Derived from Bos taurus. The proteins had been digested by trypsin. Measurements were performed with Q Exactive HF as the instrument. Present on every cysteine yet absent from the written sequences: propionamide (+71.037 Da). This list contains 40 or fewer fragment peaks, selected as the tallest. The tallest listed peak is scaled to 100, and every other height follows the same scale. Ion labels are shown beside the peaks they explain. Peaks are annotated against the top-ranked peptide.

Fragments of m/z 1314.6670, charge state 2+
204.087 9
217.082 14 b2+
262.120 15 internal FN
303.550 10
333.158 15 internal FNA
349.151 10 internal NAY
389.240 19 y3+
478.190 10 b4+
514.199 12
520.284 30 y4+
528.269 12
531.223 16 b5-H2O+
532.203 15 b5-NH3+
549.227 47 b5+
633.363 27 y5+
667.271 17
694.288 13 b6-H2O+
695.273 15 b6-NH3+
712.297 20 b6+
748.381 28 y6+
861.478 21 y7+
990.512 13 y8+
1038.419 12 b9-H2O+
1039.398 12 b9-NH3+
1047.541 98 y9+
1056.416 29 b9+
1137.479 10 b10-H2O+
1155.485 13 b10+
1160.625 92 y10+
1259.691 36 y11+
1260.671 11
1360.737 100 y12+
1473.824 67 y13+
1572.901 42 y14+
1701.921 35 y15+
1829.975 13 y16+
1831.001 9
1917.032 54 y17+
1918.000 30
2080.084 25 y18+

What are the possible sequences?
SEFNAYSQEVITVLGEIDLMLEK
How sure: very likely, 90%
Other candidates: n/a

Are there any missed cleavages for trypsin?
Zero missed sites.

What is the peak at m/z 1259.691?
m/z: 1259.691 | Ion: y11+ | Description: the last 11 residues (VLGEIDLMLEK), charge 1+

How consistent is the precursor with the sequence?
Theory gives m/z 1314.6593; the error is then +5.9 ppm.

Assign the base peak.
m/z 1360.737 = y12+; the last 12 residues (TVLGEIDLMLEK), charge 1+.